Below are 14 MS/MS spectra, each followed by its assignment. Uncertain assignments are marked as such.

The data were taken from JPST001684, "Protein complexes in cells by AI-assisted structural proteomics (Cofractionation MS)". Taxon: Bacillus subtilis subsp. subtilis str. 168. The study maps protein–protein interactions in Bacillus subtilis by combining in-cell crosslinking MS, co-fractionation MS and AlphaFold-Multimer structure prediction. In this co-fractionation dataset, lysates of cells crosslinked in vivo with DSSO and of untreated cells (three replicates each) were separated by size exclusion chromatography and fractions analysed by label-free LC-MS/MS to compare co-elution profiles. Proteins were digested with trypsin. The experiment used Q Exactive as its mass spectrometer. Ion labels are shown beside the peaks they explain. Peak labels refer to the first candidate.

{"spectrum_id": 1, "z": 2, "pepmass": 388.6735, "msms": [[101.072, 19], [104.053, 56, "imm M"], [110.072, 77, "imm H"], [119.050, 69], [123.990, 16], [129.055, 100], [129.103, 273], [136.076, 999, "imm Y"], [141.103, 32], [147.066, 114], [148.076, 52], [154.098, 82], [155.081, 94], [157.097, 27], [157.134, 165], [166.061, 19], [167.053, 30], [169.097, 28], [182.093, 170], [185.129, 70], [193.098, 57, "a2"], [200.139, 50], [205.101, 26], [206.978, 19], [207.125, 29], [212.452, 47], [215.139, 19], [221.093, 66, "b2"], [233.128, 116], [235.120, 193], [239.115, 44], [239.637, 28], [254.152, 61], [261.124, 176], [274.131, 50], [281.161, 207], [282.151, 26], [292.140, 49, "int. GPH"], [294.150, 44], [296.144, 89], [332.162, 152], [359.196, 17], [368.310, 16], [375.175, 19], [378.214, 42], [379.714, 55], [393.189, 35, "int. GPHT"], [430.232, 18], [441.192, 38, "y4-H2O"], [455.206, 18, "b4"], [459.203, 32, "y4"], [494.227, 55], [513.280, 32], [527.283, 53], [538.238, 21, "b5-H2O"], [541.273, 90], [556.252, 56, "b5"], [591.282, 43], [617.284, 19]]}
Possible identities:
1. YGPHTMA: tentative, 55%

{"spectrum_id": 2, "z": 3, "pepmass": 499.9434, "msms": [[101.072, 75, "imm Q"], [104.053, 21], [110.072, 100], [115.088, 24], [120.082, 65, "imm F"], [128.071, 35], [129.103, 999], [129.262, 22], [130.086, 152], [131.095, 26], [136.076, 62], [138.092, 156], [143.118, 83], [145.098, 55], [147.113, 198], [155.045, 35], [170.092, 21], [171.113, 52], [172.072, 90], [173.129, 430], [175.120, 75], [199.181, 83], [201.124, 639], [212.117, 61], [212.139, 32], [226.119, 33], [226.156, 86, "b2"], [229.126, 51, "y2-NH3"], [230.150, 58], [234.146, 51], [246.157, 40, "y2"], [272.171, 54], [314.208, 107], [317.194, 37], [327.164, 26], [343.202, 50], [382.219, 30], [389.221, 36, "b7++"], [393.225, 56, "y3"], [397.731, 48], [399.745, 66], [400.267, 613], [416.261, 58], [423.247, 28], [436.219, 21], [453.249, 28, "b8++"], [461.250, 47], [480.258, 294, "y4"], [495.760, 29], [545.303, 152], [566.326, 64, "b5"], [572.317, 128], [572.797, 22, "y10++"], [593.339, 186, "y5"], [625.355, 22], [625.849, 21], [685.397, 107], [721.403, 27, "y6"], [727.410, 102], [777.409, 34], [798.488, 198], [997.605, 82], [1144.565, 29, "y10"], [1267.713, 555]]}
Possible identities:
1. KPKPDPNQLSFGR[Methyl]: speculative, 25%

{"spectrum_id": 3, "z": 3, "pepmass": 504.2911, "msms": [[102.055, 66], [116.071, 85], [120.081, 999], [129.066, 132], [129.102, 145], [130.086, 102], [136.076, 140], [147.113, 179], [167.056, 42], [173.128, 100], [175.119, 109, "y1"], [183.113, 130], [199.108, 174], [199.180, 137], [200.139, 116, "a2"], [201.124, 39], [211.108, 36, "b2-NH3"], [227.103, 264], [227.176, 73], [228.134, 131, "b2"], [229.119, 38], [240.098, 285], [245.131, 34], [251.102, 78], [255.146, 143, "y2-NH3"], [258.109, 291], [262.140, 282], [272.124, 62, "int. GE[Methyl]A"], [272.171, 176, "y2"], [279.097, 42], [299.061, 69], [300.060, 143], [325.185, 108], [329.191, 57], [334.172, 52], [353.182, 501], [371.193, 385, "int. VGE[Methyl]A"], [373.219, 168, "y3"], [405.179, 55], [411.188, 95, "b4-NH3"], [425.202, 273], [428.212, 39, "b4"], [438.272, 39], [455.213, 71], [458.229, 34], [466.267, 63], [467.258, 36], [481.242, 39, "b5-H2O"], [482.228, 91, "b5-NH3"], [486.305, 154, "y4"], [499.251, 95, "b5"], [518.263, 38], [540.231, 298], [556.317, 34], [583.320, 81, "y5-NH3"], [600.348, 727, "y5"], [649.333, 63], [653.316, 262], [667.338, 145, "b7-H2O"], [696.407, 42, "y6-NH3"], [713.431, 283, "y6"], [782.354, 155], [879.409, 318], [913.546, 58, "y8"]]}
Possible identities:
1. QVGE[Methyl]AVSILNLTPR: good, 90%
Cleavages seen: 10 of 13; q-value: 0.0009

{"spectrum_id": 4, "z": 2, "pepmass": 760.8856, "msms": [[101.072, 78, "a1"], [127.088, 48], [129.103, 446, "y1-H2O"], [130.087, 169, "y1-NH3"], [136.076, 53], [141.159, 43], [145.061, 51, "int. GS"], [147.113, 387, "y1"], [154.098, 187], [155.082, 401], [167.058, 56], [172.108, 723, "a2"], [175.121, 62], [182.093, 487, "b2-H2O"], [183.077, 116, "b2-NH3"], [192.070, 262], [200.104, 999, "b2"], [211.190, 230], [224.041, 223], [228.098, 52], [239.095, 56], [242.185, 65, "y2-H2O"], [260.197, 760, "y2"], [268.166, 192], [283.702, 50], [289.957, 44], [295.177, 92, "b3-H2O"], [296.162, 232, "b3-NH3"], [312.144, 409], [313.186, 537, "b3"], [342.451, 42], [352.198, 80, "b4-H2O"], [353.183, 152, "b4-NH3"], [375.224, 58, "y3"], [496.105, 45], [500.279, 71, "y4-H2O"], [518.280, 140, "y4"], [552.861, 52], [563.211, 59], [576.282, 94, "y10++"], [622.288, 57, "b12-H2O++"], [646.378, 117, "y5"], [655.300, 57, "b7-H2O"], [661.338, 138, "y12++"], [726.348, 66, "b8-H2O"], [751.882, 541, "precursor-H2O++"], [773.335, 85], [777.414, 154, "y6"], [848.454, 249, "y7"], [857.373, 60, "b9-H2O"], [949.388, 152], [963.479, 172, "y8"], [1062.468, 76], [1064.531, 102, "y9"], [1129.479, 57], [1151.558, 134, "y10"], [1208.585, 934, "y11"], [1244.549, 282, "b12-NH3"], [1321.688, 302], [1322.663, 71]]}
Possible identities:
1. QAIGSTDAMKE[Methyl]DLK: good, 85%
2. QAIGSTDAMKED[Methyl]LK: speculative, 5%
The peaks do not settle the modification site.
Cleavages seen: 12 of 13; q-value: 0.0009

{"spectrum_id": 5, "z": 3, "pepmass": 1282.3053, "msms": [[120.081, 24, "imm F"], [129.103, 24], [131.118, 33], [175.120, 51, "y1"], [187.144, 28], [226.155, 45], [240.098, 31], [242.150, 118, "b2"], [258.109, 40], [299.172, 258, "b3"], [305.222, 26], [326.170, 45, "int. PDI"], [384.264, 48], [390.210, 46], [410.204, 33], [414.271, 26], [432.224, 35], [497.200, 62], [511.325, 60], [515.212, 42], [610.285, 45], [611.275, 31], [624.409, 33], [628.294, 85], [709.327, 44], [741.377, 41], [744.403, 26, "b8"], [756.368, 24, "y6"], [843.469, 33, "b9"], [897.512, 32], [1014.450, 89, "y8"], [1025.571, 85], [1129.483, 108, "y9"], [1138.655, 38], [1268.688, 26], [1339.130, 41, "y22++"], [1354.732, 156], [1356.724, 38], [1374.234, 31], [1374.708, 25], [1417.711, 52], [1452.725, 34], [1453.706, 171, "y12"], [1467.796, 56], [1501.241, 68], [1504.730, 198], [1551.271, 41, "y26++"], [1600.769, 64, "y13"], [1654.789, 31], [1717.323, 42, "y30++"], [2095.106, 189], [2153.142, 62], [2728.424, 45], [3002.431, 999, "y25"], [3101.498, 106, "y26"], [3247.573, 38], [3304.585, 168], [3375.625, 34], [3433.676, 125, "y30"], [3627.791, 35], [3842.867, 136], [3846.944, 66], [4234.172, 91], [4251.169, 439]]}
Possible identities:
1. IQGIGAGFVPDILNTEVYDEIFPVKN[Deamidated]EEAFEYAR: good, 90%
Cleavages seen: 12 of 33; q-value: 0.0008

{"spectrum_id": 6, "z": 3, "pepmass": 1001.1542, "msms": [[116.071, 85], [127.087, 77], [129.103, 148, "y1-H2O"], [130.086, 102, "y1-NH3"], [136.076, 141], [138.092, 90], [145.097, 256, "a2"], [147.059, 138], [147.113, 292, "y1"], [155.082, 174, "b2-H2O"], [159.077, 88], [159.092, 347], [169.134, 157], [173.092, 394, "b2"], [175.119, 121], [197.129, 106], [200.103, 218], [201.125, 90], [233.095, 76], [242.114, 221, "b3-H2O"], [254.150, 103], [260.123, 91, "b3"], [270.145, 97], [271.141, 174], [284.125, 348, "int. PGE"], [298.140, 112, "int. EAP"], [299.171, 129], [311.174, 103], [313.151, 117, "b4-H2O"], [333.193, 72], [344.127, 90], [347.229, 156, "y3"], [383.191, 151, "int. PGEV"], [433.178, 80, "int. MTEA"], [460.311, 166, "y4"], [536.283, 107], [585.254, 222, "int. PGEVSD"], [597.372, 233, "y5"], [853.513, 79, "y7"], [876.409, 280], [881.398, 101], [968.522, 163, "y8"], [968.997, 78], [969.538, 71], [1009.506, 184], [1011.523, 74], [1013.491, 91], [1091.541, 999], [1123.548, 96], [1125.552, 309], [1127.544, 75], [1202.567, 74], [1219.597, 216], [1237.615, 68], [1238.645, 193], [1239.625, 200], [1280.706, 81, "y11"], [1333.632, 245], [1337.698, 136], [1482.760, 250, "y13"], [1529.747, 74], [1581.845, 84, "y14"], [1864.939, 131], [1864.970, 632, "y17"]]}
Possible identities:
1. TASASC[+71.0371]LMTEAPGEVSDAQLDE[+14.0157]LHLSIK: tentative, 40%

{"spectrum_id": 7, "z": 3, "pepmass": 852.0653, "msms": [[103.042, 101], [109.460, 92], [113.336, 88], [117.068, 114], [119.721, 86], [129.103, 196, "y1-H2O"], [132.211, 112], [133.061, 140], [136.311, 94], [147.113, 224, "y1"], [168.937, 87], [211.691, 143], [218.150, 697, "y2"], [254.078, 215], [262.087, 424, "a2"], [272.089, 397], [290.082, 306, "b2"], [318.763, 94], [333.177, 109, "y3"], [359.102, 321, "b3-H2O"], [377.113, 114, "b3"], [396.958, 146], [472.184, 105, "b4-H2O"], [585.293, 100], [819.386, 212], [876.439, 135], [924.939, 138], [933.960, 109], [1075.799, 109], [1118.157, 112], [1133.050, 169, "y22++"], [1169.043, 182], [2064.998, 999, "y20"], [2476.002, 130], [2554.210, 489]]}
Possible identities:
1. DC[Propionamide]SIAEINPLVVTGDGNVMALDAK, carrying a calcium ion in place of two protons (+37.947 Da) at an undetermined site: tentative, 40%

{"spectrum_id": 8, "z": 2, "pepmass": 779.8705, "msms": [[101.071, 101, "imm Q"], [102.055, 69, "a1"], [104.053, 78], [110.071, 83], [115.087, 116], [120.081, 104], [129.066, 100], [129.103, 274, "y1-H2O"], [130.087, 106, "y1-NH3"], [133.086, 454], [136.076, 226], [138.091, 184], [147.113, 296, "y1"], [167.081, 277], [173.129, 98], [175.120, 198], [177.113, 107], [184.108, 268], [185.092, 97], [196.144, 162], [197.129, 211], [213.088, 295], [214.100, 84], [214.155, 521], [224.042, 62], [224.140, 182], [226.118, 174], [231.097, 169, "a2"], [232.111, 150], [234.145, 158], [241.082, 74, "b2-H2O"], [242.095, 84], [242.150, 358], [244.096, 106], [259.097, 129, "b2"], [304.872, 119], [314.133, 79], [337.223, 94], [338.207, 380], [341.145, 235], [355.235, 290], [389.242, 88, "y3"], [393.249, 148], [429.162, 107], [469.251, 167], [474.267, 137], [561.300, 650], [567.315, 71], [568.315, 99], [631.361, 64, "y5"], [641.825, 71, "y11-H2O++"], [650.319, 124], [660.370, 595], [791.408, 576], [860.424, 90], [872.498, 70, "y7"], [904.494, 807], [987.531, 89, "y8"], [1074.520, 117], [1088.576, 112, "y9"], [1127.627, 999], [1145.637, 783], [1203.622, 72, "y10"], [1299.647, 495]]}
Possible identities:
1. EEPDTDLQLELEK: good, 85%
Cleavages seen: 8 of 12

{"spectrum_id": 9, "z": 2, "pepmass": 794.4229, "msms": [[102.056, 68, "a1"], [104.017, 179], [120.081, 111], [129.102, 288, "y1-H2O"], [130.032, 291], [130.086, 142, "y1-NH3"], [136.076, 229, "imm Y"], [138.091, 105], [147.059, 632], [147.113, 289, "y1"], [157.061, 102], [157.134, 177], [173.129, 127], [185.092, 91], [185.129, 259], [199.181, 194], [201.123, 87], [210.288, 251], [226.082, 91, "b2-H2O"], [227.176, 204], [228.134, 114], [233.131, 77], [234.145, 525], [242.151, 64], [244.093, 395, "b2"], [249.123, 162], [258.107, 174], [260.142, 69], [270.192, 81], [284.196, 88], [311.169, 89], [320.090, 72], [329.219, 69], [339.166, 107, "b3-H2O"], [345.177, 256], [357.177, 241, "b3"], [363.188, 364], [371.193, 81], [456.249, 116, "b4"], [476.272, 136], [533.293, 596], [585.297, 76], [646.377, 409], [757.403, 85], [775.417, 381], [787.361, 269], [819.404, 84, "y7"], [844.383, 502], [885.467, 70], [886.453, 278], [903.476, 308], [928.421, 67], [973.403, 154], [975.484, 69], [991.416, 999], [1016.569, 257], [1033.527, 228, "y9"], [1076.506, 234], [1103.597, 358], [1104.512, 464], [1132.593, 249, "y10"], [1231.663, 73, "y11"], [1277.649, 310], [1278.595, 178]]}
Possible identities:
1. ENIVVTLTHN[Deamidated]GYVK: fair, 70%

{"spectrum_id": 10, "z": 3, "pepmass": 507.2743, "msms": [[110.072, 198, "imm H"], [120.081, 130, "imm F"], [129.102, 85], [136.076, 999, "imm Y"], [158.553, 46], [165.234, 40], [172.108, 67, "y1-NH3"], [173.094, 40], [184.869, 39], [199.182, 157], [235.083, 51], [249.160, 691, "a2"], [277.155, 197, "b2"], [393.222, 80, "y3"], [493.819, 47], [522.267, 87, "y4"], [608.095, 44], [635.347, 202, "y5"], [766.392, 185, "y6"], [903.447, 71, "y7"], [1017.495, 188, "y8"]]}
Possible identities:
1. LYILNHMLEGFR[Methyl]: fair, 70%
2. LYILNHMLE[Methyl]GFR: speculative, 20%
The peaks do not settle the modification site.

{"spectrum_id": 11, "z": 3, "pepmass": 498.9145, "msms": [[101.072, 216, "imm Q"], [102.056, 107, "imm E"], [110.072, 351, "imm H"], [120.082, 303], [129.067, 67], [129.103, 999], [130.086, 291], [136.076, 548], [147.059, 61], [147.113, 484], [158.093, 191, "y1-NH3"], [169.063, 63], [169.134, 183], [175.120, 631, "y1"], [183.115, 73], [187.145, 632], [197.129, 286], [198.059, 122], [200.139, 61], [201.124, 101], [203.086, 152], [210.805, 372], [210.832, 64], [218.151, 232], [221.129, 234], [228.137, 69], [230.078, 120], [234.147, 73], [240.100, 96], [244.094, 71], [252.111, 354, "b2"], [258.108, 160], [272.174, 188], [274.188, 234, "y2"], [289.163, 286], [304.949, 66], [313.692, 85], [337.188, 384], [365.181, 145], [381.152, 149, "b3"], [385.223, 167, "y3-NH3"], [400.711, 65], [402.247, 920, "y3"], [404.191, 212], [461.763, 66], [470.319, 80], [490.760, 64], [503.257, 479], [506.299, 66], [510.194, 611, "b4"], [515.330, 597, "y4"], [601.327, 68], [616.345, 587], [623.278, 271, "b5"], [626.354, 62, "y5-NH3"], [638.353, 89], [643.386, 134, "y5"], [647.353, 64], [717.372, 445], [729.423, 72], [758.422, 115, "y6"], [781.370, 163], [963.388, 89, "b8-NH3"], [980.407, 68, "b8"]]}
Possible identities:
1. NHEELNDQLQVR: firm, 99%
Cleavages seen: 10 of 11; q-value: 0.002; Cleavage: one end was not made by the enzyme

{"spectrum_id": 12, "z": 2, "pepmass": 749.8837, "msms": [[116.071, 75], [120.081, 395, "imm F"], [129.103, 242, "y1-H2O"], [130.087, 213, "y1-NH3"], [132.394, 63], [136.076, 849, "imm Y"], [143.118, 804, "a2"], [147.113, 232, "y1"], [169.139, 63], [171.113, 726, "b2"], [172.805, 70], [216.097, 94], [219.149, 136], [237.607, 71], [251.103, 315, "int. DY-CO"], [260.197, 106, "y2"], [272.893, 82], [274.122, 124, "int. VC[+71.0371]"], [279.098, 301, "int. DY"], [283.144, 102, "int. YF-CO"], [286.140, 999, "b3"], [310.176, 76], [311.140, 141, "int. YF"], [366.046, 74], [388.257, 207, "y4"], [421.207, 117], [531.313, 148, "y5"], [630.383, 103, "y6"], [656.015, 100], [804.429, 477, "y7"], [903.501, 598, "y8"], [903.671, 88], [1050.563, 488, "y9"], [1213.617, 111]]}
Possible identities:
1. GLDYFVC[+71.0371]VE[+14.0157]GALK: tentative, 40%

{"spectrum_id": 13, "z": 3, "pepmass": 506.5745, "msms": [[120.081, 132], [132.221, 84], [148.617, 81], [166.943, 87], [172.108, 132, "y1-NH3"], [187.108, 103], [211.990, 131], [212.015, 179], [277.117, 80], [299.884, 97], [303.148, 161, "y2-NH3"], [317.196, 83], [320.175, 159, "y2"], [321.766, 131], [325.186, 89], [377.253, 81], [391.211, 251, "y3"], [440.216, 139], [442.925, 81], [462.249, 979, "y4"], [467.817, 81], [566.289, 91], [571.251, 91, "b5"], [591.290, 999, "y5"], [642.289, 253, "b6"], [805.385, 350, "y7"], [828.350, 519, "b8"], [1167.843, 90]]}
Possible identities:
1. MPDLNAADVEAAMR[Methyl]: good, 90%
Cleavages seen: 8 of 13; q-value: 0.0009

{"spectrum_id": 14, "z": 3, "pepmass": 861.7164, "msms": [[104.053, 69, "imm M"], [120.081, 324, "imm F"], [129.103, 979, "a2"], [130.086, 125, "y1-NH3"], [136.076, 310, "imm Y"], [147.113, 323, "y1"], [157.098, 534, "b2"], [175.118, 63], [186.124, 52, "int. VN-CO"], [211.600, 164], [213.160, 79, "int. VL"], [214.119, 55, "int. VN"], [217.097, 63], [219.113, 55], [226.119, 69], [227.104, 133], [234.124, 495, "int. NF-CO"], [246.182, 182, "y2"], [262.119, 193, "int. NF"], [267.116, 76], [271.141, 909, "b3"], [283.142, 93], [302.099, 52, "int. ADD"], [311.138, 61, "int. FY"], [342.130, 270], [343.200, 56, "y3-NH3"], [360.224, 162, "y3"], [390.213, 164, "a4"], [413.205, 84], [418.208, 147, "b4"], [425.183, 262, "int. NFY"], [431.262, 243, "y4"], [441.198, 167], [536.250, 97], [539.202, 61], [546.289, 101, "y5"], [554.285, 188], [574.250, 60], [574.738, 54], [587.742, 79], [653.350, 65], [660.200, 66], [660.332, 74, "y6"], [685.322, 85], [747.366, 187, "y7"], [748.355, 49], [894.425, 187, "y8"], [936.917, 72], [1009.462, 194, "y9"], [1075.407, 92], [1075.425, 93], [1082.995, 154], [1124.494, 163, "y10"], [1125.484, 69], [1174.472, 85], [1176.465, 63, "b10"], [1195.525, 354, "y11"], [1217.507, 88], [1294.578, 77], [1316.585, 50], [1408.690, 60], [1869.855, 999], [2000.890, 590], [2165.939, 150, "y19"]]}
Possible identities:
1. GVNFYMPEDVLVADDFSNDANVK + an aluminium ion in place of three protons (+23.958 Da) (site open): good, 90%